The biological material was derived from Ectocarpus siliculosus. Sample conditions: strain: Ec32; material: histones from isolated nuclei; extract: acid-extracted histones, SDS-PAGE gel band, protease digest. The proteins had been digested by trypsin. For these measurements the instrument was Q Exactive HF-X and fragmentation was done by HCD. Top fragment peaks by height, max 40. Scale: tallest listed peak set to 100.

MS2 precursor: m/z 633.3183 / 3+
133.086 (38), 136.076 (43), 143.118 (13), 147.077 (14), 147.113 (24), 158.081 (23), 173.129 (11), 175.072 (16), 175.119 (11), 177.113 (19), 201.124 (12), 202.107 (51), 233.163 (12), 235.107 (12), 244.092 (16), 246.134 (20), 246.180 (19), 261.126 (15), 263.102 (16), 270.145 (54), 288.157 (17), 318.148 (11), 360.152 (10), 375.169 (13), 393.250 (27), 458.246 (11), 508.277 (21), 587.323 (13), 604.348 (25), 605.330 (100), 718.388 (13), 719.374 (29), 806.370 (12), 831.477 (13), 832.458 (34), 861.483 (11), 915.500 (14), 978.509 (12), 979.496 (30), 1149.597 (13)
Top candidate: SSIFDAGAGIM(+15.99)LNPN(+0.98)FVK - 95%
Modified residues: oxidation on M11 and deamidation on N15
Theoretical neutral mass: 1896.9292 Da
Mass error: +2.1 ppm
Matched intensity: 61%
Bonds covered: 12 of 17
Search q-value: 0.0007
Measured neutral mass: 1896.933 Da
Annotation: {"a2": 147.077, "y1": 147.113, "internal-SI-28": 173.129, "b2": 175.072, "internal-SI": 201.124, "internal-FD-28": 235.107, "internal-DAG": 244.092, "y2": 246.180, "internal-IM(+15.99)": 261.126, "internal-FD": 263.102, "b3-18": 270.145, "b3": 288.157, "internal-GIM(+15.99)": 318.148, "internal-M(+15.99)LN": 375.169, "y3": 393.250, "y4": 508.277, "y5": 605.330, "y6": 719.374, "b9": 806.370, "y7": 832.458, "y8-64": 915.500, "y8": 979.496, "y10": 1149.597}